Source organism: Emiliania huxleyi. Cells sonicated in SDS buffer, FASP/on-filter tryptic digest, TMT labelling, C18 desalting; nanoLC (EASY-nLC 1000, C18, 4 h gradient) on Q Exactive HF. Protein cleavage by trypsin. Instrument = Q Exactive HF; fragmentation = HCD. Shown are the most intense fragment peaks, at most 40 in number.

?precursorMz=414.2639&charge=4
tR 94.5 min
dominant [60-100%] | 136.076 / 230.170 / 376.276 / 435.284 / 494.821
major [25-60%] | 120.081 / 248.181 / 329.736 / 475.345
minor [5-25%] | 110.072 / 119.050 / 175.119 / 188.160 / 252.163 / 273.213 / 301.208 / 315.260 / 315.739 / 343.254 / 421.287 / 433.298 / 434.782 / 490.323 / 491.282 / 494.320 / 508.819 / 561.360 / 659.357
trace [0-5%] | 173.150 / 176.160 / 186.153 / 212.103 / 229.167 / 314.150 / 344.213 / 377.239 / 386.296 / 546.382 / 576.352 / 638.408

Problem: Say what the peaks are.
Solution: y1 +K[+229.1629] at 376.276, y2 +V at 475.345, y3 +Y at 638.408, b1 +[+229.1629]-A at 301.208, b2++ +K[+229.1629] at 329.736, b4++ +PN at 435.284, b5++ +F at 508.819, a1 at 273.213, internal-PN at 212.103, immonium F at 120.081, immonium Y at 136.076, tag ion at 230.170

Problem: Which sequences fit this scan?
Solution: [+229.1629]-AK[+229.1629]PNFYVK[+229.1629]
Match confidence: 99%

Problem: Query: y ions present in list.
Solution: y1, y2 and y3.

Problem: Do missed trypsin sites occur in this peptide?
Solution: No.

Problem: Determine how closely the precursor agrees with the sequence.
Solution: We calculate m/z 414.2628, so the error is +2.6 ppm.

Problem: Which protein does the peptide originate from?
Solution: Multifunctional fusion protein (rbcS, Q4G3F3), residues 74 to 81.